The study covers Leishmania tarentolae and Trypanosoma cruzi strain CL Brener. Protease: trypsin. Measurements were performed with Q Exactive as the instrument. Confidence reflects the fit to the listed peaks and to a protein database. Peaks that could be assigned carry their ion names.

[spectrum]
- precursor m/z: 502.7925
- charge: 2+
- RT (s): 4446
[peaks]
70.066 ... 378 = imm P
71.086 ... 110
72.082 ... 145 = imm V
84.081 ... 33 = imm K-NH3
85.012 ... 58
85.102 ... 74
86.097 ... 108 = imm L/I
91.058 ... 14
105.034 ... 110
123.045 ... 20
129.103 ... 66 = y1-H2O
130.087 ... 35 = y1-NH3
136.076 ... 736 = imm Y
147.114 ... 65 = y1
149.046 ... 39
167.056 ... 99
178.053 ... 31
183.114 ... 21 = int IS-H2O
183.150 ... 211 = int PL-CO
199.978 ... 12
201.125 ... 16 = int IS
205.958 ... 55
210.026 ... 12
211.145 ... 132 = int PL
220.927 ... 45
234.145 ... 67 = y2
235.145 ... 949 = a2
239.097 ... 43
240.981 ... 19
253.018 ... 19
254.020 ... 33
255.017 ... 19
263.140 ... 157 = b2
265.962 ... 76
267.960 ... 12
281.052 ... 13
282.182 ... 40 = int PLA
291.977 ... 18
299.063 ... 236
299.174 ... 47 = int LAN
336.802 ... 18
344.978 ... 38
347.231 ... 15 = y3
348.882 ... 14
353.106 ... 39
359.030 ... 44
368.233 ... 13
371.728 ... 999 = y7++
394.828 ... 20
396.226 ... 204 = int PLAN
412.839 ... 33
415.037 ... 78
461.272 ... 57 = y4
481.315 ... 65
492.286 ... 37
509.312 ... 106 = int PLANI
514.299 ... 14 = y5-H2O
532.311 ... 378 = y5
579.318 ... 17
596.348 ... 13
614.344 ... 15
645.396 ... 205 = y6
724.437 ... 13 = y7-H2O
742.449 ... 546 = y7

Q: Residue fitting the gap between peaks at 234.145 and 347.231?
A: Peak-to-peak difference 113.086; matches leucine or isoleucine (L/I), residue mass 113.084.

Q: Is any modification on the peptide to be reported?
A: No.

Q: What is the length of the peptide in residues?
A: 9 amino acid residues.

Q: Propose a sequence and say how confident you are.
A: YVPLANISK
P(correct): 99%
Not ruled out: none in contention

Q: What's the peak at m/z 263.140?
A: That's b2 at m/z 263.140, in other words the first 2 residues (YV), charge 1+.

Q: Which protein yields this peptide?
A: oxoglutarate dehydrogenase (succinyl-transferring) (Tc00.1047053510717.30, Q4CTE8, Trypanosoma cruzi), residues 702 to 710 (other genes whose proteins hold it: 1).